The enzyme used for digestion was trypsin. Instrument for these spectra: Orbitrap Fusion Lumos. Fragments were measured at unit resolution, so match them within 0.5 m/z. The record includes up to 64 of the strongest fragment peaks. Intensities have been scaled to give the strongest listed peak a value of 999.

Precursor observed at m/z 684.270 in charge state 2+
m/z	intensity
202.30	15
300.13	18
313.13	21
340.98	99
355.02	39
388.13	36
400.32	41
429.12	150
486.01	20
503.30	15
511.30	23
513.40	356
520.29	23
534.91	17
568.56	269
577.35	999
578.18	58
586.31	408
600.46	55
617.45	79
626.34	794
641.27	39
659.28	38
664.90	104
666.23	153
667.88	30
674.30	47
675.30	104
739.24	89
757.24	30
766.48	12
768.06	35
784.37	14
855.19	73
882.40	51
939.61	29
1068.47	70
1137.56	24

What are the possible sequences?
{"[TMT6plex]-GIISS[Phospho]DGES[Phospho]N": 0.95}

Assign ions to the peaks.
| m/z | ion |
|---|---|
| 513.40 | b3 |
| 429.12 | y3 |
| 675.30 | precursor-H2O++ |
| 855.19 | y7 |
| 1068.47 | b8 |
| 600.46 | b4 |
| 882.40 | b6 |
| 400.32 | b2 |
| 388.13 | y4-H3PO4 |
| 768.06 | y6 |
| 757.24 | y7-H3PO4 |
| 939.61 | b7 |
| 1137.56 | b9-H3PO4 |
| 300.13 | y2 |
| 503.30 | y5-H3PO4 |
| 784.37 | b6-H3PO4 |

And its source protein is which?
HIRA-interacting protein 3 (HIRIP3, Q9BW71), residues 547 to 556.

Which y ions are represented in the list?
y2, y3, y6 and y7.